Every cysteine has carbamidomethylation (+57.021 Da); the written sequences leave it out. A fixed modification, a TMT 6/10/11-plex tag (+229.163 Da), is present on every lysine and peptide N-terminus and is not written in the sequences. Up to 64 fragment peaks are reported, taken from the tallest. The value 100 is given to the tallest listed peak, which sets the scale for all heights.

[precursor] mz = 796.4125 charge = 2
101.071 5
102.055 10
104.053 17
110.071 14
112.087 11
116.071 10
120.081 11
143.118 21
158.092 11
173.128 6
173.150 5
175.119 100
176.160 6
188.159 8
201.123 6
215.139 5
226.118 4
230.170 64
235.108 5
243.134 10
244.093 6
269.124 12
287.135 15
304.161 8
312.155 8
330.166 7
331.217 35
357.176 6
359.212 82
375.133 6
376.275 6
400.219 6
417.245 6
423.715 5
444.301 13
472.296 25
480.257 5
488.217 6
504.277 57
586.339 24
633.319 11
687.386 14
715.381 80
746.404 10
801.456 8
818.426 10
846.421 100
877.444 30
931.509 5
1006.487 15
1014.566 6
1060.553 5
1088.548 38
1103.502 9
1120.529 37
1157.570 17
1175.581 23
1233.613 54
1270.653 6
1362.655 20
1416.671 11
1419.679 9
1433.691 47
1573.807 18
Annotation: y1 (175.119) | y2 (304.161) | y3 (417.245) | y4 (504.277) | y5 (633.319) | y6 (746.404) | y7 (877.444) | y8 (1006.487) | y9 (1120.529) | y10 (1233.613) | b1 (359.212) | b2 (472.296) | b3 (586.339) | b4 (715.381) | b5 (846.421) | b7 (1088.548) | b8 (1175.581) | y1-NH3 (158.092) | y2-NH3 (287.135) | y3-NH3 (400.219) | y9-NH3 (1103.502) | b8-H2O (1157.570) | b9-H2O (1270.653) | a1 (331.217) | a2 (444.301) | a4 (687.386) | a5 (818.426) | a7 (1060.553) | internal-SL-CO (173.128) | internal-SL (201.123) | internal-IE-CO (215.139) | internal-IE (243.134) | internal-NE (244.093) | internal-IES-H2O (312.155) | internal-IES (330.166) | internal-INE (357.176) | internal-NEM (375.133) | internal-INEM (488.217) | imm E (102.055) | imm M (104.053) | imm R-NH3 (112.087) | tag ion (230.170)
Proposed sequence: EINEMIESLER (0.99)
Mods: only the fixed ones
Calculated monoisotopic mass: 1590.8126 Da
Precursor error: -1.4 ppm
Intensity explained: 81%
Neutral mass: 1590.810 Da
Order taken from the database: none

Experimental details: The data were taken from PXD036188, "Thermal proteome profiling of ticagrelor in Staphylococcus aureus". Sample from Staphylococcus aureus. Experimental condition: tmt mix: ticagrelor doses and temperatures (2D thermal proteome profiling). Digestion was done with trypsin. The instrument in this experiment was Q Exactive.